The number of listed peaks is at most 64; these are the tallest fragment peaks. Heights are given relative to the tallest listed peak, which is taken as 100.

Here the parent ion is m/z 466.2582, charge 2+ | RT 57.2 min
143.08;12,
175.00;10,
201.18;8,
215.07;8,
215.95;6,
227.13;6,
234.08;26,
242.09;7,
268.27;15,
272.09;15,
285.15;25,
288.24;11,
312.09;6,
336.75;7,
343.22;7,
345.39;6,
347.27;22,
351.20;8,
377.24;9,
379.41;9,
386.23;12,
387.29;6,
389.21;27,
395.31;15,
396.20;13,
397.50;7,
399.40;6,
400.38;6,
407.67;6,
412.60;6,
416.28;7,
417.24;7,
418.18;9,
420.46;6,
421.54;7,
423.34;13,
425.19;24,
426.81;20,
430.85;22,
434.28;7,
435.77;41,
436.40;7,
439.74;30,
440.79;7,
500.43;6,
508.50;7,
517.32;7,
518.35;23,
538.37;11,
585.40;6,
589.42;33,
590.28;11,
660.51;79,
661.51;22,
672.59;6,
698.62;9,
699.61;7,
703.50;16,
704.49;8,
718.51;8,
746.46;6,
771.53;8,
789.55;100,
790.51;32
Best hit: AAEAELLSK
Est. probability: 0.99
PTMs: none; Calculated mass: 930.5022 Da; Matched intensity: 44%; Bond coverage: 6 of 8; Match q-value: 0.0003; Order not fixed by the main ion series: E5-L6, S8-K9
Labelled peaks:
143.08;12 [b2+],
175.00;10 [unassigned],
201.18;8 [unassigned],
215.07;8 [unassigned],
215.95;6 [unassigned],
227.13;6 [unassigned],
234.08;26 [y2+],
242.09;7 [unassigned],
268.27;15 [unassigned],
272.09;15 [b3+],
285.15;25 [unassigned],
288.24;11 [unassigned],
312.09;6 [unassigned],
336.75;7 [unassigned],
343.22;7 [b4+],
345.39;6 [unassigned],
347.27;22 [y3+],
351.20;8 [unassigned],
377.24;9 [unassigned],
379.41;9 [unassigned],
386.23;12 [unassigned],
387.29;6 [unassigned],
389.21;27 [unassigned],
395.31;15 [y7++],
396.20;13 [unassigned],
397.50;7 [unassigned],
399.40;6 [unassigned],
400.38;6 [unassigned],
407.67;6 [unassigned],
412.60;6 [unassigned],
416.28;7 [unassigned],
417.24;7 [unassigned],
418.18;9 [unassigned],
420.46;6 [unassigned],
421.54;7 [unassigned],
423.34;13 [unassigned],
425.19;24 [unassigned],
426.81;20 [unassigned],
430.85;22 [y8++],
434.28;7 [unassigned],
435.77;41 [unassigned],
436.40;7 [unassigned],
439.74;30 [unassigned],
440.79;7 [unassigned],
500.43;6 [unassigned],
508.50;7 [unassigned],
517.32;7 [unassigned],
518.35;23 [unassigned],
538.37;11 [unassigned],
585.40;6 [b6+],
589.42;33 [y5+],
590.28;11 [y5+ M+1],
660.51;79 [y6+],
661.51;22 [y6+ M+1],
672.59;6 [unassigned],
698.62;9 [unassigned],
699.61;7 [unassigned],
703.50;16 [unassigned],
704.49;8 [unassigned],
718.51;8 [unassigned],
746.46;6 [unassigned],
771.53;8 [y7-H2O+],
789.55;100 [y7+],
790.51;32 [y7+ M+1]

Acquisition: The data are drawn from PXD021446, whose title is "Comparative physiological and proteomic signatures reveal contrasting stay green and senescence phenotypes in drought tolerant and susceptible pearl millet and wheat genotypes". Species listed for the study: Triticum aestivum and [Pennisetum] glaucum subsp. monodii. Comparative physiological and proteomic study of drought stress responses in drought-tolerant and susceptible genotypes of pearl millet (843-22B, ICTP8203) and wheat (White Fife, TRI 5630). Roots, leaves and seeds were collected from well-watered control and drought-stressed plants with four biological replicates per condition to define stay-green and senescence proteome signatures. SDS/phenol protein extraction, SDS-PAGE pre-fractionation, in-gel trypsin digestion; 1 µg peptides on EASY-Spray C18 50 cm column, 90 min gradient, nESI-MS/MS on LTQ Orbitrap Elite, top-20 CID data-dependent acquisition; NSAF label-free quantification. Sample conditions: extract: total protein, SDS-PAGE pre-fractionated, in-gel tryptic digest. The proteins were cleaved with trypsin. Setup: LTQ Orbitrap Elite, CID. MS2 resolution: low (0.5 m/z tolerance).